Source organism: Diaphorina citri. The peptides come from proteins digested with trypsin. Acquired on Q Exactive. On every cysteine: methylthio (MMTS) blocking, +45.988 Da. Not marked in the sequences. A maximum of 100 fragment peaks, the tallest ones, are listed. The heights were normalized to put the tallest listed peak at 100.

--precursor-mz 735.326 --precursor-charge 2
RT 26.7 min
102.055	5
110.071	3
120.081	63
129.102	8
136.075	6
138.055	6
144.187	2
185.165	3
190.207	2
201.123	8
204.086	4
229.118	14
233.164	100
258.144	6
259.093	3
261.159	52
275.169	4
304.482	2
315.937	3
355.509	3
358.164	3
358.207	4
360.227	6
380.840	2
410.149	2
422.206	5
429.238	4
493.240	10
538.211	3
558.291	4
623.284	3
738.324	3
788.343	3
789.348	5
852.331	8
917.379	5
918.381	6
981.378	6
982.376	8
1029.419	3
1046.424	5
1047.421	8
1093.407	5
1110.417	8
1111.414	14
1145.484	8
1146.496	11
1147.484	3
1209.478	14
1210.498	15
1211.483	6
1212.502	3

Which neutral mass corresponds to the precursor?
Multiplying (m/z − 1.00728) by 2 gives a neutral mass of 1468.637 Da.

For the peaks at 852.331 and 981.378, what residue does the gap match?
The gap amounts to 129.047; the matching residue is glutamate (E) at residue mass 129.043.

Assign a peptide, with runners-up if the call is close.
FIVEEDDEAM(+15.99)QK
Match confidence: confident, 99%
Not ruled out: nothing close

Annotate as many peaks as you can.
102.06 → immonium E
120.08 → immonium F
129.10 → y1-H2O+
201.12 → int(VE-CO)
229.12 → int(VE)
233.16 → a2+
258.14 → y2-NH3+
259.09 → int(EE)
261.16 → b2+
275.17 → y2+
358.21 → y3-CH4SO+
360.23 → b3+
422.21 → y3+
493.24 → y4+
852.33 → y7+
917.38 → y8-CH4SO+
918.38 → y8-CH4SO+ iso1
981.38 → y8+
1046.42 → y9-CH4SO+
1093.41 → y9-NH3+
1110.42 → y9+
1145.48 → y10-CH4SO+
1146.50 → y10-CH4SO+ iso1
1209.48 → y10+

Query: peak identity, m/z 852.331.
That peak, m/z 852.331, is y7+: the last 7 residues (DDEAMQK), charge 1+.

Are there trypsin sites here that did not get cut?
There are none.